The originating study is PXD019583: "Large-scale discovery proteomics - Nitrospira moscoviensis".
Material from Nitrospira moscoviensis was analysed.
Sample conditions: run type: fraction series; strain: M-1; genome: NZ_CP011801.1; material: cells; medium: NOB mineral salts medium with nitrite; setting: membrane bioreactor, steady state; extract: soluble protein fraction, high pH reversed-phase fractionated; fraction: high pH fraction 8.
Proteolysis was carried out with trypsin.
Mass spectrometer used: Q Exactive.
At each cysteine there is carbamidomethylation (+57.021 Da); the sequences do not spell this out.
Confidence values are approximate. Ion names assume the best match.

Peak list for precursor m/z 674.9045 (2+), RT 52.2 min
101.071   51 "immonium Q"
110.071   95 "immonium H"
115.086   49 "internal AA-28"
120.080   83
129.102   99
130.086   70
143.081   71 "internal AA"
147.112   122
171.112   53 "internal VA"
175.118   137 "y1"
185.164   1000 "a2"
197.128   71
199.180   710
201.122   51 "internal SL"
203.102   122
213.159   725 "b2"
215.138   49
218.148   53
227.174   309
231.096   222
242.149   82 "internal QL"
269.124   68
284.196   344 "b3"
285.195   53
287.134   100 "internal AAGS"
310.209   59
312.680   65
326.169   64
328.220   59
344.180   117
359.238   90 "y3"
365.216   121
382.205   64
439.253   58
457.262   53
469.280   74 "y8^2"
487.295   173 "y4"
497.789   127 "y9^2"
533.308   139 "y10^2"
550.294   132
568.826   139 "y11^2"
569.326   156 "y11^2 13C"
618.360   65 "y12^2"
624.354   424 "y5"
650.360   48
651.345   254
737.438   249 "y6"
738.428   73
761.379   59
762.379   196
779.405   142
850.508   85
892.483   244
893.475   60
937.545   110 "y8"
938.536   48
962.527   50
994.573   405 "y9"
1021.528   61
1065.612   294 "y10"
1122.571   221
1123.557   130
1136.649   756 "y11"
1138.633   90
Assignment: IVAAGSLIHQLAR (confidence 99%)
Mods: none | Formula: C60H105N19O16 | Theoretical neutral mass: 1347.7987 Da | Mass error: -3.1 ppm | Explained intensity: 57% | Bonds covered: 10 of 12 | Protein: HEAT repeat domain-containing protein (NITMOv2_1181, A0A0K2GAI1) | Residues whose order the peaks leave open: S6-L7, L11-A12
Likely co-fragmented peptide: ILTEIQTGQFAK [z=2] - y1 147.112, y2 218.148, b2 227.174, b3 328.220, y3 365.216, b4 457.262, y5 550.294, y6 651.345, y7 779.405, y8 892.483, y9 1021.528, y10 1122.571